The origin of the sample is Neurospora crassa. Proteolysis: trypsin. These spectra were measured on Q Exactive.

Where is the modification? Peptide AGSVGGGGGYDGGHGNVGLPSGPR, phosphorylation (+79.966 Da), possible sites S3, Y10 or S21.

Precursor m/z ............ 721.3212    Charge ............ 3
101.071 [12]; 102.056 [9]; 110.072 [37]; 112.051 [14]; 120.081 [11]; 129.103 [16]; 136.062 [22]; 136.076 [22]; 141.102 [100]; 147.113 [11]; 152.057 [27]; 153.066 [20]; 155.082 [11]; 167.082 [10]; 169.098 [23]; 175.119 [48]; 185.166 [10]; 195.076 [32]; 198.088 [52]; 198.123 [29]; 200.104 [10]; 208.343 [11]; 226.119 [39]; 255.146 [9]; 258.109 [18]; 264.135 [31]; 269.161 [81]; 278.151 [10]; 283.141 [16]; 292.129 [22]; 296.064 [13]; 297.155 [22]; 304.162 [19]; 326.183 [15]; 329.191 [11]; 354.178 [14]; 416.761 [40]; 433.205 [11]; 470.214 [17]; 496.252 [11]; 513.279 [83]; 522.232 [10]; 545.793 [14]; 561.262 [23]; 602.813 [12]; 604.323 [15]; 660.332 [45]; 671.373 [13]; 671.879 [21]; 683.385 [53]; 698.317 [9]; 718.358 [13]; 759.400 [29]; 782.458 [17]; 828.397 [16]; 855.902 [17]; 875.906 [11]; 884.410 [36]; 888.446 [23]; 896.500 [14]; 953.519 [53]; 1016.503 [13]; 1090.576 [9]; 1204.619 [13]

Result: site S3, AGS[+79.9663]VGGGGGYDGGHGNVGLPSGPR. S3 accounts for b3 at 296.064, y19^2 at 855.902 and y20^2 at 884.410, which Y10 cannot do. S3 accounts for y5 at 513.279, y7 at 683.385 and y10 at 953.519, which S21 cannot do.

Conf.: 99%
Peak identities: 101.07: a2 | 110.07: immonium H | 136.08: immonium Y | 155.08: int GP | 175.12: y1 | 198.09: b3-H3PO4 | 200.10: y4-NH3^2 | 255.15: y2-NH3 | 296.06: b3 | 297.16: b4-H3PO4 | 329.19: y3 | 354.18: b5-H3PO4 | 496.25: y5-NH3 | 513.28: y5 | 545.79: y11^2 | 602.81: y13^2 | 660.33: y14^2 | 683.39: y7 | 782.46: y8 | 855.90: y19^2 | 875.91: y20-NH3^2 | 884.41: y20^2 | 896.50: y9 | 953.52: y10 | 1090.58: y11 | 1204.62: y13